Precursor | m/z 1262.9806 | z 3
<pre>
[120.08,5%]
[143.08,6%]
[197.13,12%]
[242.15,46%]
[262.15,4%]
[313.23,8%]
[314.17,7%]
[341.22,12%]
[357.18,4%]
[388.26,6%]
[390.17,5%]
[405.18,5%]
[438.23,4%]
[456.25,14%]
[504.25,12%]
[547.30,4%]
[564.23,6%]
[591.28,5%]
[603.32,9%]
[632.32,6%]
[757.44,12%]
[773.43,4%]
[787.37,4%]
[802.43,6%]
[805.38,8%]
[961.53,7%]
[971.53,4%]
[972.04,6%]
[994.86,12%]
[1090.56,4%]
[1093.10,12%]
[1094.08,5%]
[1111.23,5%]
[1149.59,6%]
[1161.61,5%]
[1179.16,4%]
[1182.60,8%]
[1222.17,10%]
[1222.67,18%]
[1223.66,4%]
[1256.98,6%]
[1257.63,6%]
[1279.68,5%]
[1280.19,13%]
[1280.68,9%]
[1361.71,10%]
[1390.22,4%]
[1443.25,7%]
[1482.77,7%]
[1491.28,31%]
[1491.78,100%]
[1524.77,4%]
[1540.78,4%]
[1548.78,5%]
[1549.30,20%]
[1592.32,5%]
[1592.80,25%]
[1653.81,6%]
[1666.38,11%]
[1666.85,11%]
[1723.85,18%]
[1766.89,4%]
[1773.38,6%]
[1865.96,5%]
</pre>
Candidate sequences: {"AAVVDFSDPYYDSGLMILVREN(+0.98)ETGIKAVEDLAGK": 0.80}
Neutral mass: 3785.920 Da
Ions assigned: y27++ 1491.78; b3+ 242.15; y29++ 1592.80; y28++ 1549.30; y23++ 1222.67; y31++ 1723.85; b5+ 456.25; y24++ 1280.19; b4+ 341.22; y25++ 1361.71; b6+ 603.32; b8+ 805.38; y32+++ 1182.60; a4+ 313.23; y27-H2O++ 1482.77; int VVD 314.17; y26++ 1443.25; y18++ 972.04; y6+ 632.32; y32++ 1773.38; y4+ 388.26; y8+ 802.43; prec-H2O+++ 1256.98; b2+ 143.08; F immonium 120.08; y20++ 1094.08; int DLAG 357.18; b5-H2O+ 438.23; y28-NH3++ 1540.78; y22++ 1179.16; b8-H2O+ 787.37

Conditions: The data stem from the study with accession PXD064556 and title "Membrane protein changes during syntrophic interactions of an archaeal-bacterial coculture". Species listed for the study: Nitratidesulfovibrio vulgaris str. Hildenborough and Methanococcus maripaludis S2. Digestion: trypsin. Precursors were fragmented using HCD; instrument: Orbitrap Exploris 480.